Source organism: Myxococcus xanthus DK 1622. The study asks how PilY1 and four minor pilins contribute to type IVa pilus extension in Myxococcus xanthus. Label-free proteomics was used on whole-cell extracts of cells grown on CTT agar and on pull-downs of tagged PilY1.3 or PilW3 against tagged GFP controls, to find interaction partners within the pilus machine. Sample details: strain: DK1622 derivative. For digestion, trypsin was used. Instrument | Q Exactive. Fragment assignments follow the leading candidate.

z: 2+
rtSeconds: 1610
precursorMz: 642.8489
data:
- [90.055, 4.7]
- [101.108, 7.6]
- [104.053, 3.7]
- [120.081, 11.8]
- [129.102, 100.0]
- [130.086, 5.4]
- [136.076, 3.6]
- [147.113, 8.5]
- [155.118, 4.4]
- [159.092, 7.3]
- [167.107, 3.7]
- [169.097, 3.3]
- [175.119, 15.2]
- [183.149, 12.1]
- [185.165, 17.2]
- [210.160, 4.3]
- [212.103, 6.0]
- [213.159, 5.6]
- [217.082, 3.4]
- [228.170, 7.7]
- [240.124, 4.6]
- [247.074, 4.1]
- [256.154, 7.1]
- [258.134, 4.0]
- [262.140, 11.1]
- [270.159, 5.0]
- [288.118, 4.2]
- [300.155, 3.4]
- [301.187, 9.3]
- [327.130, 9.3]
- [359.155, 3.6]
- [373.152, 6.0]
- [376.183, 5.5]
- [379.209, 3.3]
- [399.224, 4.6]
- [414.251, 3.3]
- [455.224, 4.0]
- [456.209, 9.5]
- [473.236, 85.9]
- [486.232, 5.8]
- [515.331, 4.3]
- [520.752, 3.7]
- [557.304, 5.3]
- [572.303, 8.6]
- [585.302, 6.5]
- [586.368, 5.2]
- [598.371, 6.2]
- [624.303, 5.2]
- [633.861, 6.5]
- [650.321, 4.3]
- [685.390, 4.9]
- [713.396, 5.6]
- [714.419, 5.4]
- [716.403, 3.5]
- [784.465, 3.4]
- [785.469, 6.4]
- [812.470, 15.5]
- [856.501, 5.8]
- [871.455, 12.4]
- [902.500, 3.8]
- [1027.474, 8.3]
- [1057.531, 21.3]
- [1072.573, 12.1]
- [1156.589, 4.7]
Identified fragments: y1 +K (147.113), y2 +D (262.140), y3 +N (376.183), y4 +P (473.236), y5 +V (572.303), y6 +L (685.390), y8 +GE (871.455), y9 +W (1057.531), y10 +V (1156.589), b2 +KV (228.170), b3 +W (414.251), b6 +GEL (713.396), b7 +V (812.470), y1-H2O (129.102), y1-NH3 (130.086), y3-NH3 (359.155), y4-H2O (455.224), y4-NH3 (456.209), y9-NH3 2+ (520.752), b2-H2O (210.160), a1 (101.108), LV-CO internal (185.165), PN internal (212.103), LV internal (213.159), GEL internal (300.155), PND internal (327.130), WGE internal (373.152), GELV internal (399.224), WGEL internal (486.232), imm W (159.092)
Top candidate: KVWGELVPNDK
Match confidence: 0.99
Modified residues: none | Molecular formula: C59H93N15O17 | Calculated monoisotopic mass: 1283.6874 Da | Share of listed intensity explained: 67% | Cleavages seen: 9 of 10 | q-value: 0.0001 | Protein match: DUF2911 domain-containing protein (MXAN_6196, Q1CZ46) | Residues: 61-71 | Measured neutral mass: 1283.683 Da | Order not fixed by the main ion series: G4-E5